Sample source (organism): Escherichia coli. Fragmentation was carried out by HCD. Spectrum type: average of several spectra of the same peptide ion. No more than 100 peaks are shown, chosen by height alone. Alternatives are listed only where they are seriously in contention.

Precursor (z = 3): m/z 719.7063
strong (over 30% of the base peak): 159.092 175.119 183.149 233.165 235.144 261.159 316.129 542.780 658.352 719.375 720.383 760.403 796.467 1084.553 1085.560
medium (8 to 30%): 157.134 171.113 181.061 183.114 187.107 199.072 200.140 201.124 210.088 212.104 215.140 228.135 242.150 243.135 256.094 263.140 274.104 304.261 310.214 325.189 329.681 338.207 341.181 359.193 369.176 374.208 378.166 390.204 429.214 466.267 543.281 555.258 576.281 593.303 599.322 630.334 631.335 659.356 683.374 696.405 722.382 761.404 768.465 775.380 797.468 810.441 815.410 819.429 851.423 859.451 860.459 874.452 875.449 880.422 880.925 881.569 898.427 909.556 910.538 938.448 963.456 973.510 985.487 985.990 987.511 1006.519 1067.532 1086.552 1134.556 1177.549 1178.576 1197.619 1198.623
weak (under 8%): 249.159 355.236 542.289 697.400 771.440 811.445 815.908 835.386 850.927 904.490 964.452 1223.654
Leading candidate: GGITTMIEMPLNQLPATVDR
Assignment confidence: 0.90
Formula: C92H157N25O30S2
Calculated monoisotopic mass: 2156.0970 Da
Intensity explained: 11%
Bond coverage: 4 of 19
From protein: Allantoinase (allB, P77671)
Protein positions: 83-102
Labelled peaks:
175.119 y1
658.352 y6
329.681 y6 2+
771.440 y7
228.135 b3
200.140 a3
659.356 y6 13C